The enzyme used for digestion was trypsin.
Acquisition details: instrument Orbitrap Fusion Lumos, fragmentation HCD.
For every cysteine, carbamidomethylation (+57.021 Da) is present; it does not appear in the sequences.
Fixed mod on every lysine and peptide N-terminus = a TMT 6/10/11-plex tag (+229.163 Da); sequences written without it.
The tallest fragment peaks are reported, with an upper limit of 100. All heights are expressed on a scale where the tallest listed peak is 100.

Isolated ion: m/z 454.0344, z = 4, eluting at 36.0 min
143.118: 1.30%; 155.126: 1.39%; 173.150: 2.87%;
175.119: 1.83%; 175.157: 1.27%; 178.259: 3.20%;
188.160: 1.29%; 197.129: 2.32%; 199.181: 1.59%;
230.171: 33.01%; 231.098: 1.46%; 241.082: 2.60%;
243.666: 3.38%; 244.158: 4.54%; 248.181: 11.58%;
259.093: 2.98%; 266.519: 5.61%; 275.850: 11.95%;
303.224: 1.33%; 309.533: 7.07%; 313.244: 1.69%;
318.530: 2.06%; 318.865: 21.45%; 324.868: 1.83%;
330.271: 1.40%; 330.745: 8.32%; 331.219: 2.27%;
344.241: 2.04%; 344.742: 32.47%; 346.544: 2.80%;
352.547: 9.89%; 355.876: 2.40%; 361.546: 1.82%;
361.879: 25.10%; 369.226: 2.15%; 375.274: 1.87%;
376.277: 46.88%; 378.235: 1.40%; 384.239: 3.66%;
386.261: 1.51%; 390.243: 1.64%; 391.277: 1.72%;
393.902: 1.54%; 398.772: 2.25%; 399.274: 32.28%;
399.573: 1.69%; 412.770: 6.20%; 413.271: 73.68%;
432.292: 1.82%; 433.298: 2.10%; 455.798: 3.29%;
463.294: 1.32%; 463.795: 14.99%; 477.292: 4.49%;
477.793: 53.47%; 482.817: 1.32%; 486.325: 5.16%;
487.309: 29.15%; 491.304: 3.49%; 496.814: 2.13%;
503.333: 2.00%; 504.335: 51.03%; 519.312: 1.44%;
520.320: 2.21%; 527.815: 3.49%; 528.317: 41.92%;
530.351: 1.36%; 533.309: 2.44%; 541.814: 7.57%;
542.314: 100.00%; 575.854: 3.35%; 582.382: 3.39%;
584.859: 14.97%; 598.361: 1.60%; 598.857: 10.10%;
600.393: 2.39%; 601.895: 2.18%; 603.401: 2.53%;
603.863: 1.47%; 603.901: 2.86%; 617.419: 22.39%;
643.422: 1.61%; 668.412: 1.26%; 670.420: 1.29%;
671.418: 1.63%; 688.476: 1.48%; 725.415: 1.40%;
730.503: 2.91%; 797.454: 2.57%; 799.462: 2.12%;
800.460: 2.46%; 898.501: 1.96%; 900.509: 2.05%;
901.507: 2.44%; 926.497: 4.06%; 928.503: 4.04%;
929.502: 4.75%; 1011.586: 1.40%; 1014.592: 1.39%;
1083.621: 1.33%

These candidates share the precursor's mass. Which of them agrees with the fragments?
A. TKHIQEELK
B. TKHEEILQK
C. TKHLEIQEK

Answer: B
The number of matched b and y ions is 7 for A, 16 for B and 6 for C.

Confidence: firm, 99%
Peak identities:
230.171 tag ion
231.098 internal-EE-CO
241.082 internal-EE-H2O
244.158 y2-NH3(2+)
259.093 internal-EE
275.850 b3(3+)
303.224 a1
318.865 b4(3+)
331.219 b1
344.742 b2(2+)
361.879 b5(3+)
376.277 y1
399.573 b6(3+)
413.271 b3(2+)
477.793 b4(2+)
486.325 y2-H2O
487.309 y2-NH3
504.335 y2
533.309 b5-H2O(2+)
542.314 b5(2+)
598.857 b6(2+)
600.393 y3-NH3
617.419 y3
688.476 b2
730.503 y4
1083.621 b5